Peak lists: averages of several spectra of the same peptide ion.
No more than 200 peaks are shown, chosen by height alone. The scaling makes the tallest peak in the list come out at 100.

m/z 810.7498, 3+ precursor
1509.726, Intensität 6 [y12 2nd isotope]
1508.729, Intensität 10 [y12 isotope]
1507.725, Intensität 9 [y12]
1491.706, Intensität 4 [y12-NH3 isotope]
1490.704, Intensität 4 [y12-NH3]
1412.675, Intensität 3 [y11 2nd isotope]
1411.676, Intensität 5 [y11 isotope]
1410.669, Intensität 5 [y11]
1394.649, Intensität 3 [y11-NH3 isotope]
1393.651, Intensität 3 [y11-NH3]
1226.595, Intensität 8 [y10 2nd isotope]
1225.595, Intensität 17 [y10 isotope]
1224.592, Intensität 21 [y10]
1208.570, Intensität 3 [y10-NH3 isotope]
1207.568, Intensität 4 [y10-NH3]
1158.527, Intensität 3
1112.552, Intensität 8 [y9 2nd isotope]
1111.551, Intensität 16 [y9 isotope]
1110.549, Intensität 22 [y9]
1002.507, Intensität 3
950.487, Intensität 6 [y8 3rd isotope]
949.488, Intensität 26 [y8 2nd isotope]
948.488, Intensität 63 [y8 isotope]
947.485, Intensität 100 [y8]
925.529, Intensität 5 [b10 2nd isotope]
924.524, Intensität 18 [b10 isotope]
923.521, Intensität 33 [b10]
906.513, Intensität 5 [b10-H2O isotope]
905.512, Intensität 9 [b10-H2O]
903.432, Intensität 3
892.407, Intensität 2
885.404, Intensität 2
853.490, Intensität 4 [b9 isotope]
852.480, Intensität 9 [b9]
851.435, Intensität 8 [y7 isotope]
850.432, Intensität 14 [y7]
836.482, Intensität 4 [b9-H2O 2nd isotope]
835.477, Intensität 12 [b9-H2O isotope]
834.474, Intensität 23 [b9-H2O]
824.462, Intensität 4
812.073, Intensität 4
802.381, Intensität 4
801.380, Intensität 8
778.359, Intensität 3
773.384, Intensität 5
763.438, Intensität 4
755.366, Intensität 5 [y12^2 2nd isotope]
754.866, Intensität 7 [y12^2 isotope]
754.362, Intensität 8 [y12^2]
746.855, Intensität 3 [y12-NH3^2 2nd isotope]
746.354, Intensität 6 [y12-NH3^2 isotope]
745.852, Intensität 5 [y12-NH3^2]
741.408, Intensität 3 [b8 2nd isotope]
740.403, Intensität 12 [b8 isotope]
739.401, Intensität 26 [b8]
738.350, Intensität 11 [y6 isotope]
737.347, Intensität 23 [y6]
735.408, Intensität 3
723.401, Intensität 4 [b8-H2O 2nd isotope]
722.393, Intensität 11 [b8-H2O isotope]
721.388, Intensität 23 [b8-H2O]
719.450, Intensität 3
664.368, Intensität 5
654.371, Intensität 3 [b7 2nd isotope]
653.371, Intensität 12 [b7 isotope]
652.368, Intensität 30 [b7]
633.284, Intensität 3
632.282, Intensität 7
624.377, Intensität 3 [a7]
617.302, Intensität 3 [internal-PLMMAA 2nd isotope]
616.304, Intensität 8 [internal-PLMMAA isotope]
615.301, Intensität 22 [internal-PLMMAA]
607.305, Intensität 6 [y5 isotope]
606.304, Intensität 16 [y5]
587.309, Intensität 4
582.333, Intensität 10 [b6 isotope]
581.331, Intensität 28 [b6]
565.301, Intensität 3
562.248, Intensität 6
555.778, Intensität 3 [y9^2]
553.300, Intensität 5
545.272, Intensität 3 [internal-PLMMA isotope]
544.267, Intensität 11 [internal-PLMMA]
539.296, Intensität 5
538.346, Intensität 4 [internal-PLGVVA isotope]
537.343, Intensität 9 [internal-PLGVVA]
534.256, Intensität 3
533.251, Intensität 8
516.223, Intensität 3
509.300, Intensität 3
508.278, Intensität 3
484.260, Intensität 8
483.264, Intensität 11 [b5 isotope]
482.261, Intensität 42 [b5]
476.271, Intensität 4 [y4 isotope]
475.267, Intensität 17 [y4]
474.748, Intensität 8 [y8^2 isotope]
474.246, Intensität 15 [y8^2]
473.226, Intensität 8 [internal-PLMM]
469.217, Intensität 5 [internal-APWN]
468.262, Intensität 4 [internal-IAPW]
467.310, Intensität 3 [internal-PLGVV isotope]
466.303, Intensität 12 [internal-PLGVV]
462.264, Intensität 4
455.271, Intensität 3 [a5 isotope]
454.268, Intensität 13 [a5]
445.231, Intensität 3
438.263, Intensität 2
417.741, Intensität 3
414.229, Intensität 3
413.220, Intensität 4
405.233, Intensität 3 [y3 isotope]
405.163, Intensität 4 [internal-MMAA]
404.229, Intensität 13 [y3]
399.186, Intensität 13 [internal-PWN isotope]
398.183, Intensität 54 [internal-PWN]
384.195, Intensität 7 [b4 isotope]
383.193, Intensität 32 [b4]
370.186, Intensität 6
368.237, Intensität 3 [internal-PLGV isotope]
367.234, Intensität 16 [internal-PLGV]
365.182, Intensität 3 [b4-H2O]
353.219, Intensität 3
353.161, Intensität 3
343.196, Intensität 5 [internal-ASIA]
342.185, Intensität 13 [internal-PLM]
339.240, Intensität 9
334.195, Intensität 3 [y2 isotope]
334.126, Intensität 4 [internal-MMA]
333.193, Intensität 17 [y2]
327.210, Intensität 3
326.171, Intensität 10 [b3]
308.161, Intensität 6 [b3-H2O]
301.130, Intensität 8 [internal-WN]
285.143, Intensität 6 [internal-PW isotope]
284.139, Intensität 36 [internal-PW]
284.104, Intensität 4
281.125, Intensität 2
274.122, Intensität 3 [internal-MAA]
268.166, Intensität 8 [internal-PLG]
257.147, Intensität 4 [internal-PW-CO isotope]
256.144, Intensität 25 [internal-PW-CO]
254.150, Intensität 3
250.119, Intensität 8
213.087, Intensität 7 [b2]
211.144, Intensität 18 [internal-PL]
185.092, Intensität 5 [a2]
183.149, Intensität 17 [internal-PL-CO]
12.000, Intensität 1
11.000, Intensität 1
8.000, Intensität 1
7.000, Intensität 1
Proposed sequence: DPLGVVASIAPWNYPLMMAAWK
Conf.: firm
Mods: none
Intensity explained: 88%
Residues whose order the peaks leave open: D1-P2, W21-K22

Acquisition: The sample was prepared from Escherichia coli. Acquired with HCD fragmentation.